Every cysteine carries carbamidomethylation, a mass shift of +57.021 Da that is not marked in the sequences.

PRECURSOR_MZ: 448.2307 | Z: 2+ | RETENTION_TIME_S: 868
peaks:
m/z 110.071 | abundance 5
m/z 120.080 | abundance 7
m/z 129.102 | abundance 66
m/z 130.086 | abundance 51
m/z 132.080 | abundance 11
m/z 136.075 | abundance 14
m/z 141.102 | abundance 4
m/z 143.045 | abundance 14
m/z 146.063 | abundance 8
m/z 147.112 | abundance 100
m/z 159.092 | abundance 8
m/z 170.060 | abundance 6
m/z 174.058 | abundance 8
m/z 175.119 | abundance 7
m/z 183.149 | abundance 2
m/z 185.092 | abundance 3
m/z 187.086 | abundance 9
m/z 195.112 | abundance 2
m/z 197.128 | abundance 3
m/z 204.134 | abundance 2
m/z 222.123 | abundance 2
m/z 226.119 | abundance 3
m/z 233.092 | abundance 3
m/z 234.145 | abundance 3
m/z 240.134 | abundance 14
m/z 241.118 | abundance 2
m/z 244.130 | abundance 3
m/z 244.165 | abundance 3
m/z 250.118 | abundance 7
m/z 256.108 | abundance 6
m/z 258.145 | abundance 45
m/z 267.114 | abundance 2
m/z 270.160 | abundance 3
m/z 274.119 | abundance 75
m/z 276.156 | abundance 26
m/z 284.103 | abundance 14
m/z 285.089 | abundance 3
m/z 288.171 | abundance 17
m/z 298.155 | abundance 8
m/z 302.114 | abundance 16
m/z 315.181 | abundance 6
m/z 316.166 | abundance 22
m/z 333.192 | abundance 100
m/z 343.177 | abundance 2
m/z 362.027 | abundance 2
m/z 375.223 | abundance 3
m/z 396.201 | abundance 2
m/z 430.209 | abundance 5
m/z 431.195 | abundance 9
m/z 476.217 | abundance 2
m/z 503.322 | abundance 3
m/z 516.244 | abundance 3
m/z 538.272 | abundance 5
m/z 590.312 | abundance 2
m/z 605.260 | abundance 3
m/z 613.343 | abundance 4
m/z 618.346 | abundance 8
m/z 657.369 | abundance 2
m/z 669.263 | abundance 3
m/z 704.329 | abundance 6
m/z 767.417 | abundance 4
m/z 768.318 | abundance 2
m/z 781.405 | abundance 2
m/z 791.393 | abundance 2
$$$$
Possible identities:
1. NYDKVEK: 99%
Formula: C39H62N10O14; Precursor mass error: +2.4 ppm; Share of listed intensity explained: 41%; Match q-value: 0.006; Species: Homo sapiens; Neutral mass: 894.447 Da; Residues the ladder does not order: none
Fragment assignments:
  147.11 y1
  276.16 y2
  375.22 y3
  503.32 y4
  618.35 y5
  781.41 y6
  129.10 y1-H2O
  130.09 y1-NH3
  258.15 y2-H2O
  250.12 a2
  136.08 immonium Y

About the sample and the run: The sample was sourced from Homo sapiens. Sample conditions: strain: HEK293T; material: cells; genotype: overexpression of Flag-tagged Amuc_2172; treatment: bait: Flag-Amuc_2172; extract: anti-Flag immunoprecipitation. Enzyme: trypsin. Instrument: Orbitrap Fusion Lumos, HCD.